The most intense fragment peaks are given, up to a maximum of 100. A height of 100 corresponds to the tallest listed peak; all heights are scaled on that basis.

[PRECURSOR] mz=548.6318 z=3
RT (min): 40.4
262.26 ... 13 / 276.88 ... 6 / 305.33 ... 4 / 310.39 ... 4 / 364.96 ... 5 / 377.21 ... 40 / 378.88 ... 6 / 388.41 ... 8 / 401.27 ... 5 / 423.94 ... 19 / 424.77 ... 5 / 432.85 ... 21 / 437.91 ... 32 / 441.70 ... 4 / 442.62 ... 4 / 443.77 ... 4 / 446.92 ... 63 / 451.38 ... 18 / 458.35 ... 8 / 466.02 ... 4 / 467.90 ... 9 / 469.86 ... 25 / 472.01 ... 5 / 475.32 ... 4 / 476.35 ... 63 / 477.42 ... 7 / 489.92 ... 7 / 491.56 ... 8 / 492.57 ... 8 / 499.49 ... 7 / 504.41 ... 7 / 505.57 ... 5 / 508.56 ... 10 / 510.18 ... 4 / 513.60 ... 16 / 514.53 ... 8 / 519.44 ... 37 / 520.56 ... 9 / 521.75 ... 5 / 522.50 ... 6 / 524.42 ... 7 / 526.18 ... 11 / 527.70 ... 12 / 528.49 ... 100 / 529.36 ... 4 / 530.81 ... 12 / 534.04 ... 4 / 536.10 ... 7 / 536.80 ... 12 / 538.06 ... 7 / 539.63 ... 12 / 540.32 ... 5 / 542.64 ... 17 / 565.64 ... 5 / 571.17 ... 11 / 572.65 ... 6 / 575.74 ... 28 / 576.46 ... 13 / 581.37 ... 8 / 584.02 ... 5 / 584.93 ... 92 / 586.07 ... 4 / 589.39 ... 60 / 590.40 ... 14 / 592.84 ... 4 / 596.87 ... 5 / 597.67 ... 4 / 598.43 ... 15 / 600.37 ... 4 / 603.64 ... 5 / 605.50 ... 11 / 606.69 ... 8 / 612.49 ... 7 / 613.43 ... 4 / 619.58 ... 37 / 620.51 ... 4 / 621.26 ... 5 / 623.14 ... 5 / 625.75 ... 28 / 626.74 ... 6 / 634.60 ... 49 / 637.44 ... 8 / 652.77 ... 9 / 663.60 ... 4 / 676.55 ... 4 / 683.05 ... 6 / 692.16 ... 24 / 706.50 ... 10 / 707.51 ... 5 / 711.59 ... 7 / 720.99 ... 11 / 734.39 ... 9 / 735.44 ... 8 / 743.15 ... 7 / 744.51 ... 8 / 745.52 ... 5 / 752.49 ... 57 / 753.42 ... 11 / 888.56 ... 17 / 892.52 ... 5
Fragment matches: y2 = 262.26; y3 = 377.21; b5-H2O 2+ = 437.91; b5 2+ = 446.92; y4-H2O = 458.35; y7 2+ = 469.86; y4 = 476.35; y4 M+1 = 477.42; b6-H2O 2+ = 519.44; b6 2+ = 528.49; b7 2+ = 584.93; y5 = 589.39; y5 M+1 = 590.40; b3 = 605.50; b8 2+ = 634.60; b9 2+ = 692.16; b4 = 706.50; b4 M+1 = 707.51; y6 = 752.49; y6 M+1 = 753.42; b5 = 892.52
Proposed peptide: K(tmtpro)GDTWYLVDSR
Match confidence: confident, 98%
Lower-ranked matches: -
Chemical formula: C68[13C]7H115N17[15N]2O22; Error: +5.8 ppm; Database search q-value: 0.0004; Protein's organism: Homo sapiens; Observed mass: 1642.874 Da; Residues whose order the peaks leave open: K1-D3, S10-R11

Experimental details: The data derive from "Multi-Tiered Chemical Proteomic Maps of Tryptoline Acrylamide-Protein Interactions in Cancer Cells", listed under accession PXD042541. The specimen is from Homo sapiens. Conditions of this sample: strain: Ramos; material: cells. Protease: trypsin. Fragment ions were generated by CID. Low-resolution MS/MS; allow 0.5 m/z on fragment masses.